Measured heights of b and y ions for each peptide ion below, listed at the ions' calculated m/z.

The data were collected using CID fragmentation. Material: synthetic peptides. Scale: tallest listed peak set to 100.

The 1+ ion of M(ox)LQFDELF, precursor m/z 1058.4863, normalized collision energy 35
389.185,8 b3
408.213,1 y3
536.254,7 b4
651.281,13 b5
670.308,4 y5
780.323,33 b6
798.367,8 y6
893.407,100 b7

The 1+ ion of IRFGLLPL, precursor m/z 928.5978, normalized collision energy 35
270.192,2 b2
342.239,2 y3
417.261,3 b3
474.282,4 b4
587.366,11 b5
700.450,38 b6
797.503,7 b7
815.514,100 y7

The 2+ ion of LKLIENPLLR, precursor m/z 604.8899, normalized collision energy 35
175.119,7 y1
242.186,2 b2
288.203,9 y2
299.202,2 b5²⁺
306.695,1 y5²⁺
356.224,71 b6²⁺
371.216,2 y6²⁺
401.287,4 y3
427.758,25 y7²⁺
461.292,3 b8²⁺
468.354,1 b4
484.300,27 y8²⁺
498.340,32 y4
517.834,4 b9²⁺
548.348,54 y9²⁺
597.397,3 b5
612.383,4 y5
711.440,15 b6
741.425,81 y6
808.493,4 b7
854.509,100 y7
921.577,21 b8
967.594,5 y8
1034.661,6 b9
1095.688,2 y9

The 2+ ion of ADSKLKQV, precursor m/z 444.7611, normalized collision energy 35
187.071,5 b2
246.145,5 y2
274.103,1 b3
351.729,100 y6²⁺
374.240,5 y3
386.222,23 b7²⁺
402.198,2 b4
409.243,7 y7²⁺
487.324,10 y4
515.282,6 b5
615.419,3 y5
643.377,18 b6
702.451,8 y6
771.436,3 b7

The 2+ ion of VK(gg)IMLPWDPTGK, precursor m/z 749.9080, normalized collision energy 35
305.182,2 y3
342.214,13 b2
402.235,30 y4
455.298,23 b3
457.243,1 y8²⁺
517.262,6 y5
522.763,1 y9²⁺
579.305,1 y10²⁺
586.338,16 b4
597.821,2 b9²⁺
648.344,4 b10²⁺
676.855,4 b11²⁺
699.422,73 b5
700.374,37 y11²⁺
703.341,2 y6
796.475,2 b6
800.394,100 y7
913.478,24 y8
982.554,5 b7
1044.518,34 y9
1097.581,22 b8
1157.602,45 y10
1295.682,2 b10
1352.703,1 b11

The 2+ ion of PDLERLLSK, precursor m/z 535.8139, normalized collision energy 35
213.087,17 b2
234.145,21 y2
306.161,2 b5²⁺
308.711,1 y5²⁺
326.171,5 b3
347.229,6 y3
362.703,5 b6²⁺
419.245,6 b7²⁺
429.774,100 y7²⁺
455.214,7 b4
460.313,5 y4
462.761,7 b8²⁺
487.287,17 y8²⁺
611.315,7 b5
616.414,18 y5
724.399,13 b6
745.457,14 y6
837.483,49 b7
858.541,24 y7
924.515,18 b8
973.568,10 y8

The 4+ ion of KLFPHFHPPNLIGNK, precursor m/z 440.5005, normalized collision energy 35
147.113,4 y1
216.134,8 y4²⁺
257.483,1 b6³⁺
261.156,4 y2
272.676,4 y5²⁺
312.187,6 b5²⁺
318.177,87 y3
378.224,3 y7²⁺
385.721,3 b6²⁺
389.255,3 b3
405.886,27 b10³⁺
425.232,6 y11³⁺
426.751,100 y8²⁺
431.261,68 y4
454.250,24 b7²⁺
457.582,18 y12³⁺
481.275,3 b12³⁺
486.307,1 b4
495.280,3 y9²⁺
502.777,3 b8²⁺
506.605,8 y13³⁺
538.296,11 b14³⁺
544.345,58 y5
568.814,10 y10²⁺
608.325,56 b10²⁺
637.344,3 y11²⁺
658.388,6 y6
664.867,55 b11²⁺
685.870,14 y12²⁺
721.409,4 b12²⁺
749.919,3 b13²⁺
755.441,4 y7
852.494,3 y8
907.494,1 b7

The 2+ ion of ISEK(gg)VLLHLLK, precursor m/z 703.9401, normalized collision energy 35
260.197,4 y2
312.216,3 y5²⁺
330.166,3 b3
368.758,1 y6²⁺
373.281,10 y3
510.340,26 y4
517.803,11 b8²⁺
539.361,14 y8²⁺
572.304,15 b4
574.345,24 b9²⁺
603.882,16 y9²⁺
623.424,18 y5
630.887,19 b10²⁺
647.398,71 y10²⁺
671.372,100 b5
736.508,25 y6
784.456,11 b6
835.576,22 y7
897.540,14 b7
1034.599,10 b8
1077.714,6 y8
1147.683,14 b9
1206.757,2 y9
1260.767,19 b10

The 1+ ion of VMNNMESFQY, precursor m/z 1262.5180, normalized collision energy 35
457.208,2 y3
459.202,3 b4
544.240,3 y4
590.242,10 b5
673.283,14 y5
719.285,22 b6
804.323,17 y6
806.317,21 b7
918.366,46 y7
953.386,44 b8
1032.409,10 y8
1081.444,100 b9
1163.450,1 y9